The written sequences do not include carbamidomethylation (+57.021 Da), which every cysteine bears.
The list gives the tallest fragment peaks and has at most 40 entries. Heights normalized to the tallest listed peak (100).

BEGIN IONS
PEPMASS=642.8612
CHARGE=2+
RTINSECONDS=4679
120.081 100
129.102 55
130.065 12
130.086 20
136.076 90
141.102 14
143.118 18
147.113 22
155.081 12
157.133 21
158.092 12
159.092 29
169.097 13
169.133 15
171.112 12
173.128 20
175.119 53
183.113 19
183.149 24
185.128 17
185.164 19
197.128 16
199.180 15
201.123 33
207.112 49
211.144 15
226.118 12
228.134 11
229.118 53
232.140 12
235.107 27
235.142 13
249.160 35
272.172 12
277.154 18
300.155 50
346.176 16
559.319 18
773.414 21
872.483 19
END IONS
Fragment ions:
y1 +R: 175.119
y2 +G: 232.140
y5 +EVV: 559.319
y7 +VD: 773.414
y8 +V: 872.483
b2 +LD: 229.118
b3 +A: 300.155
y1-NH3: 158.092
a2: 201.123
Best candidate: LDALVVDEVVGR [confident, 99%]
Mods: none | Chemical formula: C56H97N15O19 | Measured neutral mass: 1283.708 Da | Stretches of unproven order: L1-D2, V6-D7, E8-V10

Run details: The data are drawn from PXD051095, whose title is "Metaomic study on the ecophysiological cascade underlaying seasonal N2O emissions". Bead-beating in TEAB/NaDOC/B-PER, TCA precipitation, urea, DTT/IAA, trypsin digestion, HLB SPE; nanoLC C18 150-min gradient on Q Exactive Plus, DDA top10 HCD. Sample conditions: organism: wastewater treatment plant microbial community; extract: total protein, tryptic peptides. Peptides were generated by digestion with trypsin. The spectra come from Q Exactive Plus, and fragmentation was by HCD.